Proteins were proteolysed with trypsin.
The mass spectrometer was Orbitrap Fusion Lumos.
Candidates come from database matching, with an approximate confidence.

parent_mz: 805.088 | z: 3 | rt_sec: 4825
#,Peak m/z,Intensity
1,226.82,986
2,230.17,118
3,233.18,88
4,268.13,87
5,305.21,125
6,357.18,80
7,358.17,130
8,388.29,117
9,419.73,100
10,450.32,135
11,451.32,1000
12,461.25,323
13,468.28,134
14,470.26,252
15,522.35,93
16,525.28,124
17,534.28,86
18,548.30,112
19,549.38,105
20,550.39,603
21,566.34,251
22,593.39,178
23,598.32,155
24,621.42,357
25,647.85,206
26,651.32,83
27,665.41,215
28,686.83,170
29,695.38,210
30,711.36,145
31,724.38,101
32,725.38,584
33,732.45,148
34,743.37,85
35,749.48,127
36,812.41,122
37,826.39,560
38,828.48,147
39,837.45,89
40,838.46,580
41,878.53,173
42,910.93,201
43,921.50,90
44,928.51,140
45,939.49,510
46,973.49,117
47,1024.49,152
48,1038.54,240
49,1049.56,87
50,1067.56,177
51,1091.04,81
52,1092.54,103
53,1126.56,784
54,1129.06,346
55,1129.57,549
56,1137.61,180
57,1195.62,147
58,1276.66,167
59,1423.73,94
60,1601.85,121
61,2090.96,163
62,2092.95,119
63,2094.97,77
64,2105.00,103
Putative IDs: none found
Observed mass: 2412.242 Da